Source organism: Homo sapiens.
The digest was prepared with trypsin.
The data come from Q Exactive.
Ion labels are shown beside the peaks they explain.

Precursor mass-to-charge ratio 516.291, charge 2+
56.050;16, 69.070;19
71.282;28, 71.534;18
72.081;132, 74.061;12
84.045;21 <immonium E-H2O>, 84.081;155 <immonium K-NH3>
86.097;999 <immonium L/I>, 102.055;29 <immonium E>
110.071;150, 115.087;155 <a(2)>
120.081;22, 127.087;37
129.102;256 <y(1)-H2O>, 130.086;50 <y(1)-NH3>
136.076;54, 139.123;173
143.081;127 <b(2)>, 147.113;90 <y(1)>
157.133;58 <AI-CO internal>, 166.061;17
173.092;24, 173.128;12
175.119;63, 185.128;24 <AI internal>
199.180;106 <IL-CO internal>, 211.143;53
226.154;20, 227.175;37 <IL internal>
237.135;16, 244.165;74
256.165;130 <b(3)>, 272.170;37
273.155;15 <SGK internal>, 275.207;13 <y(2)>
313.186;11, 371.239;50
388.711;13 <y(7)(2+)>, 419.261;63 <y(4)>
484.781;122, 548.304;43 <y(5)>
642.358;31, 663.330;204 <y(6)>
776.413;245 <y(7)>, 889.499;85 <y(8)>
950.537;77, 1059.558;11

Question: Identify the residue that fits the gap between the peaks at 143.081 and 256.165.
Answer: Gap: 113.084 | Match: leucine or isoleucine (L/I) | Residue mass: 113.084

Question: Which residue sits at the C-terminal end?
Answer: K (lysine).

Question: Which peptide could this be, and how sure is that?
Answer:
* AAILDESGKK (confident, 99%)

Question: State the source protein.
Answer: Protein disulfide-isomerase A4 (PDIA4, P13667), residues 476 to 485.

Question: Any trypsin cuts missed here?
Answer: 1, after K9.

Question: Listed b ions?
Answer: b2 and b3.